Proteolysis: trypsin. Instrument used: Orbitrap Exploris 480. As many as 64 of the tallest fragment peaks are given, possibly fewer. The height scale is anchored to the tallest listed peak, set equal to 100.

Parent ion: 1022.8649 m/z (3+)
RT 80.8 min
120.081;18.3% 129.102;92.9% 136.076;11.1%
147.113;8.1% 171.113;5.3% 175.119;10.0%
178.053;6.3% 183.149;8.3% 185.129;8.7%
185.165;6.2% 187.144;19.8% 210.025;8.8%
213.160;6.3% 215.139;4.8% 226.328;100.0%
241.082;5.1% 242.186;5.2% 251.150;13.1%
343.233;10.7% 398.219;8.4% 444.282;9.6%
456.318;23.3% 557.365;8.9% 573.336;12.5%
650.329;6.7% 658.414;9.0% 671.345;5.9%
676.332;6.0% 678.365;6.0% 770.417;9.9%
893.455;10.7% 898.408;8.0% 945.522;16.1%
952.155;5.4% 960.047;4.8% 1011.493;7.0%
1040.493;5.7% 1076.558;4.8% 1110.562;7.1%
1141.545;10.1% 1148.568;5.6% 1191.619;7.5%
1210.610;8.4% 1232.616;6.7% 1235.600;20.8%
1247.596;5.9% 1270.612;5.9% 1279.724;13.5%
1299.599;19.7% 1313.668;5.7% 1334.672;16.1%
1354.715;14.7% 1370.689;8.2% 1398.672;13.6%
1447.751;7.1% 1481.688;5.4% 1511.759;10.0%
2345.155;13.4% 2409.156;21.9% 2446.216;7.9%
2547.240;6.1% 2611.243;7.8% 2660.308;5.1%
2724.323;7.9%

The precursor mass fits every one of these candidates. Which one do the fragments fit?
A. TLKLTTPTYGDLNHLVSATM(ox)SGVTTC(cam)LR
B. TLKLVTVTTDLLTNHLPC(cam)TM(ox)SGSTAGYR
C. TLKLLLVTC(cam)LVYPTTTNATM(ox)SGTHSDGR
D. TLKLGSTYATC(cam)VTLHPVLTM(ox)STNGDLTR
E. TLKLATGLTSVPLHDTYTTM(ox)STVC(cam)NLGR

Answer: A
A count of matched b and y ions gives 17 for A, 6 for B, 6 for C, 6 for D and 7 for E.

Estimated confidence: probable
Peaks accounted for:
ion	m/z
immonium Y	136.076
y1	175.119
a2	187.144
b2	215.139
b3	343.233
int(KLTT)	444.282
b4	456.318
b5	557.365
y5	650.329
b6	658.414
y8	893.455
y9	1040.493
y10	1141.545
y11-CH4SO	1148.568
b11	1191.619
y12-CH4SO	1235.600
y12	1299.599
y13-CH4SO	1334.672
y13	1398.672
y14-CH4SO	1447.751
y14	1511.759
y22-CH4SO	2345.155
y22	2409.156
y23-CH4SO	2446.216
y24-CH4SO	2547.240
y24	2611.243
y25	2724.323